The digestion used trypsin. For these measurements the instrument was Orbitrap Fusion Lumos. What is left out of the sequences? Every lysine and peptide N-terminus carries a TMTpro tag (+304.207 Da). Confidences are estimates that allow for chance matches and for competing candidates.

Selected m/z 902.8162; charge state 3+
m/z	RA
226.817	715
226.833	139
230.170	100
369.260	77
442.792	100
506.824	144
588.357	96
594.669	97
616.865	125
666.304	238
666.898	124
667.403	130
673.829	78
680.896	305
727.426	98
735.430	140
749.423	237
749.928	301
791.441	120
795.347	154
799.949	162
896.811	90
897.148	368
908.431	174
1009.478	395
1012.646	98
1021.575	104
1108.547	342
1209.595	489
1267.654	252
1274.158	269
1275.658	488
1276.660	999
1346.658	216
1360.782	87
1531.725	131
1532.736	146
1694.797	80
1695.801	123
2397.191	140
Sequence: KFQYGQHTVTLETGMMAR
Confidence: 0.99
Modified residues: only the fixed ones; Chemical formula: C107[13C]14H194N28[15N]4O33S2; Calculated mass: 2705.4279 Da; Intensity explained: 56%; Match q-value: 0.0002; Stretches of unproven order: T13-R18
Peaks accounted for: y6 = 666.304, y7 +E = 795.347, y8 +L = 908.431, y9 +T = 1009.478, y10 +V = 1108.547, y11 +T = 1209.595, y12 +H = 1346.658, y12^2 = 673.829, y14 +GQ = 1531.725, y15 +Y = 1694.797, b1^2 +K = 369.260, b2^2 +F = 442.792, b3 +Q = 1012.646, b3^2 = 506.824, b4^2 +Y = 588.357, b5^2 +G = 616.865, b6 +Q = 1360.782, b6^2 = 680.896, b7^2 +H = 749.423, b8^2 +T = 799.949, b8-17^2 = 791.441, parent-18^3 = 896.811, parent-17^3 = 897.148, b7^2+i = 749.928, y14+i = 1532.736, y15+i = 1695.801